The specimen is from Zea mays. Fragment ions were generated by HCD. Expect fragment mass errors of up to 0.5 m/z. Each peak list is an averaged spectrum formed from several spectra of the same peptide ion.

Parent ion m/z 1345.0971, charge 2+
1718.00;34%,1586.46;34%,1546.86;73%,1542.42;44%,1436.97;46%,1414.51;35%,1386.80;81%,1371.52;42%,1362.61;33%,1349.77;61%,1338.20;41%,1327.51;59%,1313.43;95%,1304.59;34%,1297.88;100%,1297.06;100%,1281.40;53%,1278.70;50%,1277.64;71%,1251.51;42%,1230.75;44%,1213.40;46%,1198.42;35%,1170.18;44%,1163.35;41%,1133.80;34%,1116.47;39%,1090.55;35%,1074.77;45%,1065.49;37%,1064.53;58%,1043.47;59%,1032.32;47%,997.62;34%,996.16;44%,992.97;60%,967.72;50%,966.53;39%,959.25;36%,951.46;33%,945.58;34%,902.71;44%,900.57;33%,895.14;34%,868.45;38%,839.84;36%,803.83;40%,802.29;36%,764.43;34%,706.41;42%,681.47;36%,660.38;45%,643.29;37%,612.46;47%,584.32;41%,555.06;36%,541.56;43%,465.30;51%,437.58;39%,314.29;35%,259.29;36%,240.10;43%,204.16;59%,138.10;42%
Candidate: HQQAFGYSSEDVQM[Oxidation]VIESM[Oxidation]ASQGK, 0.90
Calculated mass: 2688.1796 Da | Share of listed intensity explained: 10% | Backbone bonds with an ion: 5 of 23 | Protein: Ferredoxin-dependent glutamate synthase, chloroplastic (GLSF, P23225) | Taxon: Zea mays
Annotated peaks: y2 at 204.16 | y3-H2O at 314.29 | b4 at 465.30 | b5 at 612.46 | y9 at 966.53 | b12 at 1349.77